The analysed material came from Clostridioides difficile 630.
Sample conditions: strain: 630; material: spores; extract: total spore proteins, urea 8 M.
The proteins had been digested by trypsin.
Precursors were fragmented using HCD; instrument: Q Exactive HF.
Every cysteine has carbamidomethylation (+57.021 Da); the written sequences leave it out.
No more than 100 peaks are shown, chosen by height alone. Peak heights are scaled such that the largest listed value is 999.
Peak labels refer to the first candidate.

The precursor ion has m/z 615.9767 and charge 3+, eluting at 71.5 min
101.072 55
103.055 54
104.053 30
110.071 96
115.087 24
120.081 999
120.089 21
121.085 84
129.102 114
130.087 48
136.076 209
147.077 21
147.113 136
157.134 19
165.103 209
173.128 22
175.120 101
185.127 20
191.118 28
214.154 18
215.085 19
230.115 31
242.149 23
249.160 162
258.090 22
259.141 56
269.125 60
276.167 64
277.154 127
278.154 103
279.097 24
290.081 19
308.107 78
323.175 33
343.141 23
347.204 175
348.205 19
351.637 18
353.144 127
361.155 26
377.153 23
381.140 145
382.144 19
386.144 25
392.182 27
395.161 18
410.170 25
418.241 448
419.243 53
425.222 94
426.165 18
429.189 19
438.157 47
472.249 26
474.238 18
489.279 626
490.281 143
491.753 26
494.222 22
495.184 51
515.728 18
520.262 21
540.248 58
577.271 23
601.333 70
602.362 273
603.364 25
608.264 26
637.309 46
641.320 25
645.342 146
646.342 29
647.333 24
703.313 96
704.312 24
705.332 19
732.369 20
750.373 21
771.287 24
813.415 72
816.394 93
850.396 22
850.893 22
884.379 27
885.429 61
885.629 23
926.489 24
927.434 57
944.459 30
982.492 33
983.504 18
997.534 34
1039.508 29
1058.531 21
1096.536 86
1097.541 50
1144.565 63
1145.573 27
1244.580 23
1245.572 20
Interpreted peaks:
| m/z | ion |
|---|---|
| 175.120 | y(1)+ +R |
| 276.167 | y(2)+ +T |
| 347.204 | y(3)+ +A |
| 418.241 | y(4)+ +A |
| 489.279 | y(5)+ +A |
| 602.362 | y(6)+ +L |
| 885.429 | y(9)+ +N(-17.03)GE |
| 982.492 | y(10)+ +P |
| 491.753 | y(10)++ |
| 1039.508 | y(11)+ +G |
| 520.262 | y(11)++ |
| 1096.536 | y(12)+ +G |
| 277.154 | b(2)+ +YI |
| 637.309 | b(5)+ +MTQ |
| 750.373 | b(6)+ +L |
| 1244.580 | b(12)+ |
| 165.103 | y(3)-H2O++ |
| 472.249 | y(5)-NH3+ |
| 259.141 | b(2)-H2O+ |
| 732.369 | b(6)-H2O+ |
| 944.459 | b(9)-NH3+ |
| 249.160 | a(2)+ |
| 157.134 | internal LA-CO |
| 185.127 | internal LA |
| 214.154 | internal QL-CO |
| 230.115 | internal TQ |
| 242.149 | internal QL |
| 343.141 | internal MTQ-H2O |
| 361.155 | internal MTQ |
| 381.140 | internal PN(-17.03)GE |
| 474.238 | internal IMTQ |
| 494.222 | internal PN(-17.03)GEL |
| 101.072 | Imm-Q |
| 104.053 | Imm-M |
| 136.076 | Imm-Y |
| 348.205 | y(3)+ 13C |
| 382.144 | internal PN(-17.03)GE 13C |
| 419.243 | y(4)+ 13C |
| 490.281 | y(5)+ 13C |
| 603.364 | y(6)+ 13C |
| 983.504 | y(10)+ 13C |
| 1097.541 | y(12)+ 13C |
Peptide call: YIMTQLGGPN(-17.03)GELAAATR [70%]
Measured neutral mass: 1844.908 Da